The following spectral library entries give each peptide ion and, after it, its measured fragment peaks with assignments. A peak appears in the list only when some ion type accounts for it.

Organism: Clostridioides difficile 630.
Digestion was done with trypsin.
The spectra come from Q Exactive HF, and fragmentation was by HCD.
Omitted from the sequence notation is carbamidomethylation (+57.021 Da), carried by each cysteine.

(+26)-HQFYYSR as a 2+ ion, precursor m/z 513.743
<peaks>
101.071 4 (Imm-Q)
110.072 5 (Imm-H)
112.087 2 (Imm-R-NH3)
120.081 6 (Imm-F)
136.076 17 (Imm-Y)
136.087 100 (a1)
158.092 6 (y1-NH3)
164.082 9 (b1)
175.119 15 (y1)
245.125 5 (y2-NH3)
251.104 1 (int YS)
262.151 2 (y2)
275.114 15 (b2-NH3)
276.135 2 (int QF)
283.144 4 (int FY-CO)
292.140 16 (b2)
311.137 2 (int FY)
408.189 6 (y3-NH3)
421.192 4 (b3-H2O)
423.198 5 (y6-H2O++)
425.213 7 (y3)
571.253 1 (y4-NH3)
588.277 14 (y4)
735.346 56 (y5)
845.391 8 (y6-H2O)
846.386 11 (y6-NH3)
863.406 62 (y6)
</peaks>
How sure: good